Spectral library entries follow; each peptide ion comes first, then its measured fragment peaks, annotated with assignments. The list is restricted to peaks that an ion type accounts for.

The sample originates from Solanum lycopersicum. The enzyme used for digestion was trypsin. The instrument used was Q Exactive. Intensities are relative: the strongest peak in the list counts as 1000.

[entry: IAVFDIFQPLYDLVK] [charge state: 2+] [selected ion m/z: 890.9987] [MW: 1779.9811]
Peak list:
120.081;185[imm F] 143.118;63[AV-28 internal] 147.113;90[y1] 157.134;230[a2] 171.113;98[AV internal] 185.128;971[b2]
219.149;118[VF-28 internal] 229.118;62[DI internal] 246.181;65[y2] 247.144;69[VF internal] 263.102;101[FD internal] 276.134;116[FQ internal]
284.197;335[b3] 359.265;73[y3] 362.171;336[VFD internal] 374.207;61[PLY internal] 376.187;183[FDI internal] 392.181;69[LYD internal]
433.208;170[AVFD internal] 474.293;164[y4] 489.232;271[PLYD internal] 546.292;222[b5] 602.320;205[PLYDL internal] 637.357;159[y5]
701.386;134[PLYDLV internal] 847.492;1000[y7] 957.542;99[y8-18] 958.527;298[y8-17] 975.553;121[y8] 1122.620;562[y9]
1235.705;161[y10] 1350.732;242[y11] 1497.802;231[y12]
Estimated confidence: 0.99